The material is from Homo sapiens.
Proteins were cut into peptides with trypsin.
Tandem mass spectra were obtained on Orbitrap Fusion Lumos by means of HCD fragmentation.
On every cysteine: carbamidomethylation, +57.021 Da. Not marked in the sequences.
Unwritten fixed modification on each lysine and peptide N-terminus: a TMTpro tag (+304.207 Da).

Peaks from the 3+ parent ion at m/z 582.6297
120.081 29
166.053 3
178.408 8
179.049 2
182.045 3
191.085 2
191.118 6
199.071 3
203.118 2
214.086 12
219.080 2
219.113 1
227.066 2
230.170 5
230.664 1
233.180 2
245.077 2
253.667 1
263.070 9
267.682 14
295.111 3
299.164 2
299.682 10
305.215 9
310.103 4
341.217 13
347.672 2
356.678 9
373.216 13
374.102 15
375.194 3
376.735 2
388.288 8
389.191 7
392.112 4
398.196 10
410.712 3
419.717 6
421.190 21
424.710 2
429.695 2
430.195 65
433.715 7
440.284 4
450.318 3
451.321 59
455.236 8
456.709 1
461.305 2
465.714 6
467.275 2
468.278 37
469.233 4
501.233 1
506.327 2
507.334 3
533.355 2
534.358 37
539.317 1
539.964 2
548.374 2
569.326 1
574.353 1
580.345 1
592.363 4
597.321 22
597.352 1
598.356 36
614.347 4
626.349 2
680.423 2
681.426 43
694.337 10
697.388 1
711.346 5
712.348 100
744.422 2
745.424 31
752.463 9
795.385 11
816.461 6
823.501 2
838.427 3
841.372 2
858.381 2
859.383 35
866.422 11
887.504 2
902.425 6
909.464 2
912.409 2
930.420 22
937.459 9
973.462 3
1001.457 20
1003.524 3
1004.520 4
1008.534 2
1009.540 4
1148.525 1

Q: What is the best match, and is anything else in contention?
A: YEDM[Oxidation]AAFM[Oxidation]K (99%)

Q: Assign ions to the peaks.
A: 712.348 is b3+, 451.321 is y1+, 681.426 is y3-CH4SO+, 468.278 is b1+, 534.358 is y2-CH4SO+, 598.356 is y2+, 859.383 is b4+, 745.424 is y3+, 120.081 is immonium F, 597.321 is b2+, 930.420 is b5+, 1001.457 is b6+, 374.102 is internal-EDM[Oxidation]-H2O, 267.682 is y2-CH4SO++, 373.216 is y3++, 341.217 is y3-CH4SO++, 866.422 is b5-CH4SO+, 795.385 is b4-CH4SO+, 694.337 is b3-H2O+, 299.682 is y2++, 752.463 is y4-CH4SO+, 937.459 is b6-CH4SO+, 305.215 is whole tag, 263.070 is internal-DM[Oxidation], 191.118 is internal-AF-CO, 902.425 is a5+, 816.461 is y4+, 392.112 is internal-EDM[Oxidation], 440.284 is a1+, 973.462 is a6+, 295.111 is internal-FM[Oxidation], 823.501 is y5-CH4SO+, 227.066 is internal-ED-H2O, 219.080 is internal-M[Oxidation]A, 887.504 is y5+, 245.077 is internal-ED, 841.372 is b4-H2O+, 191.085 is internal-M[Oxidation]A-CO, 912.409 is b5-H2O+, 219.113 is internal-AF, 569.326 is a2+, 1148.525 is b7+, 580.345 is y2-H2O+

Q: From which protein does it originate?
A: 14-3-3 protein sigma (SFN, P31947), residues 19 to 27.